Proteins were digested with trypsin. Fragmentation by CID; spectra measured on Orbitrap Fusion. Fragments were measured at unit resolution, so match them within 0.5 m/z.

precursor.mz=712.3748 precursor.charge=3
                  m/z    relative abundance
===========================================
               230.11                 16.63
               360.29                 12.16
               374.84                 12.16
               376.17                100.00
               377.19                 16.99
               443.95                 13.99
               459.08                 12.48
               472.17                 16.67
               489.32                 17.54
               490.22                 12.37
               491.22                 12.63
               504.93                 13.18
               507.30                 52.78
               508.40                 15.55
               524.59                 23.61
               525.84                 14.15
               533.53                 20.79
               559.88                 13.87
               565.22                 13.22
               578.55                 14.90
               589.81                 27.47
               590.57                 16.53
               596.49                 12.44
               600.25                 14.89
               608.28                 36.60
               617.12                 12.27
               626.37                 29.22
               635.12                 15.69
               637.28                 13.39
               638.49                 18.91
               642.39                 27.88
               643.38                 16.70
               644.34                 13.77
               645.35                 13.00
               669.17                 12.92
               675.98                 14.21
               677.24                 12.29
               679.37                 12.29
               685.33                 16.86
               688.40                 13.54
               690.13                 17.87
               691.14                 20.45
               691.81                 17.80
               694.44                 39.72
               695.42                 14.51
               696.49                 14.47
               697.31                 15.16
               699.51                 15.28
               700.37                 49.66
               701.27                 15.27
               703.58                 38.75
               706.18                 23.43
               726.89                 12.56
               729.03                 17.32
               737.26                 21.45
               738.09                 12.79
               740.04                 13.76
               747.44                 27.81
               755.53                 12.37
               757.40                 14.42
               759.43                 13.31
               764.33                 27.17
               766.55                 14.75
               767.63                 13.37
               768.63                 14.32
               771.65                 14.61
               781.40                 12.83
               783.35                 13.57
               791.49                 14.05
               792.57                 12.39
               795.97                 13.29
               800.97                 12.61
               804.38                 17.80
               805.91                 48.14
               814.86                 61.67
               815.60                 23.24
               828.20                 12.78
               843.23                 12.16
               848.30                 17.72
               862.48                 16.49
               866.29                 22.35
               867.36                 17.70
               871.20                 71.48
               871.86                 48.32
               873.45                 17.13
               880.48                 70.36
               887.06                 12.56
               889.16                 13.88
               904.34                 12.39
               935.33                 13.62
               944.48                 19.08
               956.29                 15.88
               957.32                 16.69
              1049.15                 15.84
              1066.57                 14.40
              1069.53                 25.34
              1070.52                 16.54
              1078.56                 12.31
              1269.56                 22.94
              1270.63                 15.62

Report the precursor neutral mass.
2134.103 Da, obtained as 3 × (m/z − 1.00728).

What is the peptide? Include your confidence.
TQEIQENLLSLEETMK[TMT6plex]
Reliability: confident
Other possibilities: n/a

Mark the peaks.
{"376.17": "y1", "871.20": "b15-H2O 2+", "880.48": "b15 2+", "814.86": "b14 2+", "507.30": "y2", "805.91": "b14-H2O 2+", "703.58": "y10 2+", "608.28": "y3", "764.33": "b13 2+", "1069.53": "b9", "1269.56": "b11", "866.29": "y5", "737.26": "y4", "377.19": "y1 M+1", "472.17": "b4", "230.11": "b2", "1070.52": "b9 M+1", "956.29": "b8", "1270.63": "b11 M+1", "508.40": "y2 M+1", "600.25": "b5", "1066.57": "y7", "768.63": "y11 2+", "889.16": "y13 2+", "738.09": "y4 M+1", "843.23": "b7"}

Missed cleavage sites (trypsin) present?
It has none.